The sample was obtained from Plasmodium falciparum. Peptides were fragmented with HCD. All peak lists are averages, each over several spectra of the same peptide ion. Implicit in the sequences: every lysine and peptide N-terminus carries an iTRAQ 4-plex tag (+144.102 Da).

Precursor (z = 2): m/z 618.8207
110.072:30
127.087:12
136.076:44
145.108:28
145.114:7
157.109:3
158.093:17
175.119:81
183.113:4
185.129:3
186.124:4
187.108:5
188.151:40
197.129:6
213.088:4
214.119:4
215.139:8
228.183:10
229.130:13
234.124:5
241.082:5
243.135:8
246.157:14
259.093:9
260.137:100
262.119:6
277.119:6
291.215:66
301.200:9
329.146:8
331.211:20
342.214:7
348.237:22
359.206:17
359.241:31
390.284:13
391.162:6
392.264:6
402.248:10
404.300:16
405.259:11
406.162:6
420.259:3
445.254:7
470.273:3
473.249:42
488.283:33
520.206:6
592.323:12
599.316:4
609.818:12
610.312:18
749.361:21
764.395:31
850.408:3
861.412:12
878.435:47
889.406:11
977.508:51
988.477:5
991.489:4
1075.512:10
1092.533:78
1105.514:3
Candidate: DVNFEELAR
Assignment confidence: 0.99
Modifications: only the fixed ones
Formula: C51[13C]3H85N14[15N]O18
Backbone bonds with an ion: 7 of 8
Order not fixed by the main ion series: F4-E5
Peak labels: 145.108 (whole tag) | 157.109 (y1-18) | 158.093 (y1-17) | 175.119 (y1) | 185.129 (int LA) | 186.124 (int VN-28) | 214.119 (int VN) | 215.139 (int EL-28) | 229.130 (y2-17) | 234.124 (int NF-28) | 241.082 (int EE-18) | 243.135 (int EL) | 246.157 (y2) | 259.093 (int EE) | 260.137 (b1) | 262.119 (int NF) | 277.119 (int FE) | 331.211 (a2) | 342.214 (y3-17) | 359.206 (b2) | 359.241 (y3) | 391.162 (int NFE) | 406.162 (int FEE) | 445.254 (a3) | 470.273 (y4-18) | 473.249 (b3) | 488.283 (y4) | 520.206 (int NFEE) | 599.316 (y5-18) | 609.818 (precursor-18^2) | 610.312 (precursor-17^2) | 749.361 (b5) | 764.395 (y6) | 861.412 (y7-17) | 977.508 (y8) | 991.489 (b7)